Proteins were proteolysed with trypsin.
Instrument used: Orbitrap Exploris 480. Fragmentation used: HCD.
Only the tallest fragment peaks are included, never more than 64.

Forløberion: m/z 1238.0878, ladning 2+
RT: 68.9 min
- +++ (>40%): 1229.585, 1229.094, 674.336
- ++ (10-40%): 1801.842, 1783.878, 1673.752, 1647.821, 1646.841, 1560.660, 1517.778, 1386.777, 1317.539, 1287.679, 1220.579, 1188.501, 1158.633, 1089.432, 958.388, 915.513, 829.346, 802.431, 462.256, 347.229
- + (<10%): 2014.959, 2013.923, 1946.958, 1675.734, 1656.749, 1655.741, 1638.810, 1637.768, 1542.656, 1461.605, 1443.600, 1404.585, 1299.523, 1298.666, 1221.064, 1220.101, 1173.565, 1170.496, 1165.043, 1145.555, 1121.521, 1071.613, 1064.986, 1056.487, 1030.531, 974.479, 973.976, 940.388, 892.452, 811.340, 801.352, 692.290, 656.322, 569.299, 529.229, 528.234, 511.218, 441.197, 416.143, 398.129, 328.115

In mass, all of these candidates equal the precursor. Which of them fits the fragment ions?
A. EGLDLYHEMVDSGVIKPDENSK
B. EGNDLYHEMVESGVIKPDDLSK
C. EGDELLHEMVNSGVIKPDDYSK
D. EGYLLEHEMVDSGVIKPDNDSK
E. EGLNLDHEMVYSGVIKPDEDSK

(B)

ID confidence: 99%
Explained peaks: p-NH3^2 at 1229.585 | y6 at 674.336 | p-H2O^2 at 1229.094 | y7 at 802.431 | b8 at 958.388 | y16 at 1783.878 | b15 at 1673.752 | b16 at 1801.842 | y4 at 462.256 | b7 at 829.346 | b10 at 1188.501 | y15 at 1646.841 | y14 at 1517.778 | y11 at 1158.633 | b14 at 1560.660 | b9 at 1089.432 | y12 at 1287.679 | b11 at 1317.539 | y8 at 915.513 | y3 at 347.229 | y17^2 M+1 at 974.479 | y6-H2O at 656.322 | y18^2 at 1030.531 | b15-NH3 at 1656.749 | b4-H2O at 398.129 | y16^2 at 892.452 | y10 at 1071.613 | b15-H2O at 1655.741 | b19^2 at 1064.986 | b8-H2O at 940.388 | PDDL internal at 441.197 | a7 at 801.352 | y17 at 1946.958 | y17^2 at 973.976 | b11-H2O at 1299.523 | b14-H2O at 1542.656 | y21^2 at 1173.565 | b18 at 2013.923 | b12 at 1404.585 | b10-H2O at 1170.496 | b13 at 1461.605 | PDD internal at 328.115 | b7-H2O at 811.340 | b5-H2O at 511.218 | b21^2 at 1165.043 | PDDLS internal at 528.234 | b4 at 416.143 | b20^2 at 1121.521 | b6 at 692.290 | b13-H2O at 1443.600 | b5 at 529.229